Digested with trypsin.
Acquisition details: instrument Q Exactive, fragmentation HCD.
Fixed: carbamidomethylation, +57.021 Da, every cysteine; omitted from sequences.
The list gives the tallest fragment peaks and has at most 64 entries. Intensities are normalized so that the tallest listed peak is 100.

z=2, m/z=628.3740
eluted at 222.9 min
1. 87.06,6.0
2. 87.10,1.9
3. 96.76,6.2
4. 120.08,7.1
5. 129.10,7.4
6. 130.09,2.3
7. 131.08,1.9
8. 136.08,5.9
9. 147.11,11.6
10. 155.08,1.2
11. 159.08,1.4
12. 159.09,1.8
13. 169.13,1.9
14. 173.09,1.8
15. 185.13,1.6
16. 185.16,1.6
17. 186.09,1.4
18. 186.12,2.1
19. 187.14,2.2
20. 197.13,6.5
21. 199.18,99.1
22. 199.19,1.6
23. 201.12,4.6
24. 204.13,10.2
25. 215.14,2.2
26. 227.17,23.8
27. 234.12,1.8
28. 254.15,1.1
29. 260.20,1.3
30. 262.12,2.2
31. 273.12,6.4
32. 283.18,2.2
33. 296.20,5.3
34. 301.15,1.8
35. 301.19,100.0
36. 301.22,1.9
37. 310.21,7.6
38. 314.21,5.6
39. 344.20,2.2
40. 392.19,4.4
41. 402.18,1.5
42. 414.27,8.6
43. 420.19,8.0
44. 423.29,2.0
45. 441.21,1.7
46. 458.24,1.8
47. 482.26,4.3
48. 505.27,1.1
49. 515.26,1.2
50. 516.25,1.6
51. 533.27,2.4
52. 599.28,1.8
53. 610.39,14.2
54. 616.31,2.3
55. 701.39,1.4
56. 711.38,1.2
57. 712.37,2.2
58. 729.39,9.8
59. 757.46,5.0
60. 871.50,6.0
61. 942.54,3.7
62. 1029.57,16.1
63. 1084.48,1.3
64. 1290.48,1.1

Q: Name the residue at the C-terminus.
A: K, that is, lysine.

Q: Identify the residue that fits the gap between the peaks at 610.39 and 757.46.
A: Measured gap 147.07 versus residue mass 147.07: a match to phenylalanine (F).

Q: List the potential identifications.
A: IISANFPVIPGK, 0.99

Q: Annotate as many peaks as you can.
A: y1+ (147.11) | y2+ (204.13) | y3+ (301.19) | y4+ (414.27) | y6+ (610.39) | y7+ (757.46) | y8+ (871.50) | y9+ (942.54) | y10+ (1029.57) | b2+ (227.17) | b3+ (314.21) | y1-H2O+ (129.10) | y1-NH3+ (130.09) | y2-H2O+ (186.12) | y3-H2O+ (283.18) | b3-H2O+ (296.20) | b5-NH3+ (482.26) | a2+ (199.18) | SA-CO internal (131.08) | PG internal (155.08) | SA internal (159.08) | PV-CO internal (169.13) | AN internal (186.09) | PV internal (197.13) | IS internal (201.12) | NF-CO internal (234.12) | NF internal (262.12) | SAN internal (273.12) | PVI internal (310.21) | FPV internal (344.20) | SANF internal (420.19) | NFPV internal (458.24) | Imm-N (87.06) | Imm-F (120.08)

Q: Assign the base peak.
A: The peak at m/z 301.19 is assigned to y3+, which represents the last 3 residues (PGK), charge 1+.

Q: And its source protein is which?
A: S-formylglutathione hydrolase (TRIADDRAFT_20067, B3RKR2, Trichoplax adhaerens), residues 133 to 144.

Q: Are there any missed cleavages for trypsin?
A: None were missed.

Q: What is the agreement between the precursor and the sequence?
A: Against the calculated m/z of 628.3741, the error is -0.1 ppm.